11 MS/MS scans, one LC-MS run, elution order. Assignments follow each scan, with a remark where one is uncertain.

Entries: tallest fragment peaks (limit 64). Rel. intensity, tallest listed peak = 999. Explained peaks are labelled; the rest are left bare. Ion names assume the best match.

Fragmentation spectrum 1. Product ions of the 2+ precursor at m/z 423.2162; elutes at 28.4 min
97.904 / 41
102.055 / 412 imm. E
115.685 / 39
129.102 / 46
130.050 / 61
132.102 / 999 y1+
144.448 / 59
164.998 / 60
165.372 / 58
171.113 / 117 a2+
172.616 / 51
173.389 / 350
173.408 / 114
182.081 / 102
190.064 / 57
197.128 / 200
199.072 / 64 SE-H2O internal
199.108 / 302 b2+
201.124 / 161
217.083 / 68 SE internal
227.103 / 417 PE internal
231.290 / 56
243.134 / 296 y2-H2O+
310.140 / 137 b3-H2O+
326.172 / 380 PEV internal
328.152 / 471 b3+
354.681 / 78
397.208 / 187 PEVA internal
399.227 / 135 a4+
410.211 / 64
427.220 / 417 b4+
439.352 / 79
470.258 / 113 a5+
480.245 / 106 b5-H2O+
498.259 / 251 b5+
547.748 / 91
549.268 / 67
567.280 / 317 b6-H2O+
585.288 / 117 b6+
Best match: TPEVASEL
Chance of being right: 99%

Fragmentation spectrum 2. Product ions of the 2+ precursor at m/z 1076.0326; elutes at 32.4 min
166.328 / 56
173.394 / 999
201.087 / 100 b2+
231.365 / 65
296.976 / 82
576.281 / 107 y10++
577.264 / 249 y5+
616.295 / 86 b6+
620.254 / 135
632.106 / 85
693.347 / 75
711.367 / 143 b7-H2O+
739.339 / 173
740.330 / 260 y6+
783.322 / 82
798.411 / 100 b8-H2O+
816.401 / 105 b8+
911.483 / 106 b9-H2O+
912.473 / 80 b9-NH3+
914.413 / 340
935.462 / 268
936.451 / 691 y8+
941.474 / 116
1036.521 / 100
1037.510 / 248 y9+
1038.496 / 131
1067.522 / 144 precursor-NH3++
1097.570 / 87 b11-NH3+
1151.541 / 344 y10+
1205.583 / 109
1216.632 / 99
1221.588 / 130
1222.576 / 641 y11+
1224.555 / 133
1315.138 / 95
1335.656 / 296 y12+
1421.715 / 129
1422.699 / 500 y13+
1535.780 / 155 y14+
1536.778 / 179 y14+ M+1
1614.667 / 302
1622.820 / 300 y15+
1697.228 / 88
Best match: AELNTSLSLANTPVYSNNN(deam)K
Chance of being right: 45%
Other possibilities: AELNTSLSLANTPVYSN(deam)NNK (25%); AELNTSLSLANTPVYSNN(deam)NK (20%)
Localization is not certain.

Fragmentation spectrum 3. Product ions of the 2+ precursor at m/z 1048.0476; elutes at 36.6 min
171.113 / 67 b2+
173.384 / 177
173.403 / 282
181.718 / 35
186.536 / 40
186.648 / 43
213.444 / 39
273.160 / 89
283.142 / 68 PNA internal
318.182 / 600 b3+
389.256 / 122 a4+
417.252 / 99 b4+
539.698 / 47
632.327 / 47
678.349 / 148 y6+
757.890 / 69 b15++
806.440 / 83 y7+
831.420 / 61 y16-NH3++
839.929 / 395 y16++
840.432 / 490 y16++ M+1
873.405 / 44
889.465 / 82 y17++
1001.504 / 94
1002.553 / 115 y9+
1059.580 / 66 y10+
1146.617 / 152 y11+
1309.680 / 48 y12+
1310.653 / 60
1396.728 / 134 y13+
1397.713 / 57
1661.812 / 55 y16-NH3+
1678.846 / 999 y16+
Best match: AVFVPNASYSGPVKPSLSQF
Chance of being right: 99%

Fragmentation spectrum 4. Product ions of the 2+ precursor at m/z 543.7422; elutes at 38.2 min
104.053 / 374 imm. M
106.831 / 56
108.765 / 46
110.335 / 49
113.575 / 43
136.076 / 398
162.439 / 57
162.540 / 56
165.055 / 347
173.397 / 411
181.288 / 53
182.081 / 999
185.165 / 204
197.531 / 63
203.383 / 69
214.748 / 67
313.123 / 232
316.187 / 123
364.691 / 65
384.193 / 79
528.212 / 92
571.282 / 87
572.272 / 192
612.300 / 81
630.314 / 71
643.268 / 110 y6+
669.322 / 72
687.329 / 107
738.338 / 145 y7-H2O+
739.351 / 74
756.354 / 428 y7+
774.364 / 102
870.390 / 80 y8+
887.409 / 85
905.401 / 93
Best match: SENLMSTSFA
Chance of being right: 60%

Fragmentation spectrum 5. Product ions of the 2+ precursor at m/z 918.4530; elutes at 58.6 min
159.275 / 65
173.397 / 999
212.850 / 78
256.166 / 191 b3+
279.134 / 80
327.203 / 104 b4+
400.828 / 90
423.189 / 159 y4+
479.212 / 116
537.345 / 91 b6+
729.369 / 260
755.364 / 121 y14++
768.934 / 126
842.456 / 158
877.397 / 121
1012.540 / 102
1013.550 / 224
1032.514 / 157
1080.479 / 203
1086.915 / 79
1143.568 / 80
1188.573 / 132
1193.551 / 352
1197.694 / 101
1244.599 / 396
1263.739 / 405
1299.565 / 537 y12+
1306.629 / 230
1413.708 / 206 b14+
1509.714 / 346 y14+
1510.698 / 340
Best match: VGVAPLPTFSGHSYPGYS
Chance of being right: 60%

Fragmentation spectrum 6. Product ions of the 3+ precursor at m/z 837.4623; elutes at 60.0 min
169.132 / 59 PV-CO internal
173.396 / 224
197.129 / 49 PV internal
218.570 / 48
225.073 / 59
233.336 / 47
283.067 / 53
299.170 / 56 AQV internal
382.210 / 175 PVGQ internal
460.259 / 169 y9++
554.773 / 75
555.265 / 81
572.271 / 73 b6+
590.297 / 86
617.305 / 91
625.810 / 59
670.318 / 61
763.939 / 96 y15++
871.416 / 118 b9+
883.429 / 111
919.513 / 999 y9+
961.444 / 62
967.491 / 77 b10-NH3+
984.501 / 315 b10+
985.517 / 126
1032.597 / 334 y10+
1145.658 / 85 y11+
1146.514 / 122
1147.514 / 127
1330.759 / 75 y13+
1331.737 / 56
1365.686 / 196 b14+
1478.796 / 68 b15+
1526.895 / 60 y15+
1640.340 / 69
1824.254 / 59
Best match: SEGAQVGELLPVGQILPTSTSVSLK
Chance of being right: 90%

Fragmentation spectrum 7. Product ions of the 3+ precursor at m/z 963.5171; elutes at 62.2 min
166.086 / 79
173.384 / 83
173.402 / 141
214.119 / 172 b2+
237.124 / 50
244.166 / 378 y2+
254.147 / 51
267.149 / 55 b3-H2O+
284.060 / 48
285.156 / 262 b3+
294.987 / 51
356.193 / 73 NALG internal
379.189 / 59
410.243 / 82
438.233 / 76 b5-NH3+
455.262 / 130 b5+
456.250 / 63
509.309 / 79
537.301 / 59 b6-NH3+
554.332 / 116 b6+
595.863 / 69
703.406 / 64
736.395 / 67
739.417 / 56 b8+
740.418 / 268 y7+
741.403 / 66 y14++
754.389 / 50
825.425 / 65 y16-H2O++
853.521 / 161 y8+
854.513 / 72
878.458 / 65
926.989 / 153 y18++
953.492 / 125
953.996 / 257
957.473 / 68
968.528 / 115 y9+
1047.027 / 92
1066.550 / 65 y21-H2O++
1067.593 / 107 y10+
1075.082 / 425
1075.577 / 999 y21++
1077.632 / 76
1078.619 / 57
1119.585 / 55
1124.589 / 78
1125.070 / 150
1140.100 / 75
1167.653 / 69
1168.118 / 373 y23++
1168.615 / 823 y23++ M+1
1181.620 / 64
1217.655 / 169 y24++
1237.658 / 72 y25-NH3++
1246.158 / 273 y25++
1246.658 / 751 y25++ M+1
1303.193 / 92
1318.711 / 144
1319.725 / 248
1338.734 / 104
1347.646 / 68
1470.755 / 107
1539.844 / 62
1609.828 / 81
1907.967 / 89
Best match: VNALGVGQPSIGQQ(deam)GSDIVVDLPGVKDPK
Chance of being right: 30%
Other possibilities: VNALGVGQPSIGQ(deam)QGSDIVVDLPGVKDPK (30%)
Localization is not certain.

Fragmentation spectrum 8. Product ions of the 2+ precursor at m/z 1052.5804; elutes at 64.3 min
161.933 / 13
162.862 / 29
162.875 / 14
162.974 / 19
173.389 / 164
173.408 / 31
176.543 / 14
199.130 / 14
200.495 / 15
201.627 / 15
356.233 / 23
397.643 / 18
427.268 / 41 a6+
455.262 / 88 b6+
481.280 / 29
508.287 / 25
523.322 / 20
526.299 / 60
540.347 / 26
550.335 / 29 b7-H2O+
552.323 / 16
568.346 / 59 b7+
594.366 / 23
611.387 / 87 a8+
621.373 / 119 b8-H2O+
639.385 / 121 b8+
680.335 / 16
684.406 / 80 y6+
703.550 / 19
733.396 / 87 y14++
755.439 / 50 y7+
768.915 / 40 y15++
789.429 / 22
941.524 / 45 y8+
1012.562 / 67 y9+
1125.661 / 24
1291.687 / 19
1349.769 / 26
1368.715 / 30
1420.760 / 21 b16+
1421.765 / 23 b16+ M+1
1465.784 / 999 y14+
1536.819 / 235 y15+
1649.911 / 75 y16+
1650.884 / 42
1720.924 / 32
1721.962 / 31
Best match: GGVGLALAPGGQ(deam)IAWAPVIAER
Chance of being right: 85%

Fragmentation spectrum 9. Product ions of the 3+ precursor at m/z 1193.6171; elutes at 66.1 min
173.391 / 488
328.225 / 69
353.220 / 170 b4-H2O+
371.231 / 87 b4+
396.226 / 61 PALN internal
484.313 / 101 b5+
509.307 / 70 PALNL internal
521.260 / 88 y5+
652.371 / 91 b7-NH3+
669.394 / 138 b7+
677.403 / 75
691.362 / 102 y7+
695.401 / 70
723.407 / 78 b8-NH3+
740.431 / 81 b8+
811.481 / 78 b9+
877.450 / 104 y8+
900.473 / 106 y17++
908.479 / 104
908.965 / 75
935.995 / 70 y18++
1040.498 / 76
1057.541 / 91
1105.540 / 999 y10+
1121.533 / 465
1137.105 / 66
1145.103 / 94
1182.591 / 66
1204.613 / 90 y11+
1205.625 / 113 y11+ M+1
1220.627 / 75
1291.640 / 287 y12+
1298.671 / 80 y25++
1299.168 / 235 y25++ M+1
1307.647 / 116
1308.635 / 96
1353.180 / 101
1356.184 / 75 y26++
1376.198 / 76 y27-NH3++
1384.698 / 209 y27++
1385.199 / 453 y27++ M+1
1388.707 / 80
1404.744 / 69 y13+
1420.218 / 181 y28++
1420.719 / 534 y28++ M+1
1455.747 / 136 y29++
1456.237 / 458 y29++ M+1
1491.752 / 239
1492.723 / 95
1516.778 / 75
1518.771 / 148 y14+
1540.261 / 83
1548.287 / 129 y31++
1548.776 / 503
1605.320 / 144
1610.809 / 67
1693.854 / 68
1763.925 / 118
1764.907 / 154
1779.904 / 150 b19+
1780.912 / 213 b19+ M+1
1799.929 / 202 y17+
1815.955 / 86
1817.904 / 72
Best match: AVSLLNAAAGN(deam)GIAHTM(ox)VAPALNLSVPMWGLSGTEK
Chance of being right: 70%

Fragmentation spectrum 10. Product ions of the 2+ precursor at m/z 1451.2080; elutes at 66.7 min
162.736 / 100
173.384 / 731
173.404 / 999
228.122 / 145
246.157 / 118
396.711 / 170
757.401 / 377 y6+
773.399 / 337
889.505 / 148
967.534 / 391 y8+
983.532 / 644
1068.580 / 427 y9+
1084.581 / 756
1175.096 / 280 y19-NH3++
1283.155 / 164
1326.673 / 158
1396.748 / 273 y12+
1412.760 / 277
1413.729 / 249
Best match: SYSPTW(ox)FTYNELSQITPLPIAWDR
Chance of being right: 20%
Other possibilities: SYSPTWFTYNELSQITPLPIAW(ox)DR (5%); SYSPTWFTYNELSQITP(ox)LPIAWDR (5%)
Localization is not certain.

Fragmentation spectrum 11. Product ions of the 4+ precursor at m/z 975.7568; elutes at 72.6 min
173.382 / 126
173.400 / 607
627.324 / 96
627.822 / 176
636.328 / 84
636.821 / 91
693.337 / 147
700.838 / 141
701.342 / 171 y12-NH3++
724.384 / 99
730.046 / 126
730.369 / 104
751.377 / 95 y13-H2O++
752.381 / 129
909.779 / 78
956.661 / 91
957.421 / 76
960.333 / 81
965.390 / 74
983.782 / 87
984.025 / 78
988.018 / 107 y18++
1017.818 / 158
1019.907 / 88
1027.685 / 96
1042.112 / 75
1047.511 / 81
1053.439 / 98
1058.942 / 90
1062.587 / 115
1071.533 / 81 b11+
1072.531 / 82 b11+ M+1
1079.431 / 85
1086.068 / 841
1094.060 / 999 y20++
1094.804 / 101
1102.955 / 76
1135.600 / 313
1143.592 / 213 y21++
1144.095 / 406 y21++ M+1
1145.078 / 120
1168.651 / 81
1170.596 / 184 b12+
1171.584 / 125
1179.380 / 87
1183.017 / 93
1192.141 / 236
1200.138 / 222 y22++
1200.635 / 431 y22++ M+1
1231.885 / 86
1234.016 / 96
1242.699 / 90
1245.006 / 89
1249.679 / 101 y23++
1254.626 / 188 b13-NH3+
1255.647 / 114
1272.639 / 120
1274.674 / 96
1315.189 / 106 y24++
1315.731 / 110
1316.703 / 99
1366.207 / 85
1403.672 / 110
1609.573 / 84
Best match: TGINGLSIADEVTMVIVPDLVTAATRPDGTIDLAM(ox)WK
Chance of being right: 35%

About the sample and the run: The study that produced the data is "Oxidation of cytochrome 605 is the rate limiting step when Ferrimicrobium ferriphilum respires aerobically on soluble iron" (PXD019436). Source organism: Ferrimicrobium acidiphilum DSM 19497. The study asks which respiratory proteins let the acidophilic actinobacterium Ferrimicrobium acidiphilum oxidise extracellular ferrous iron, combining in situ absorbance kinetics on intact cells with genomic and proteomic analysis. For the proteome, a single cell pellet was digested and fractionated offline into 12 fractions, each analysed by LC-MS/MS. Cells lysed in 1% SDS with sonication, reduced with TCEP, alkylated with iodoacetamide, chloroform-methanol precipitated, trypsin digested, SepPak cleaned, basic reverse phase fractionated into 12 fractions; nano C18 LC on Orbitrap Fusion, DDA HCD. Conditions of this sample: run type: fraction series; strain: DSM 19497; material: cells; fraction: basic reverse phase fraction 01. Digest: trypsin. Spectra from Orbitrap Fusion, fragmentation method HCD.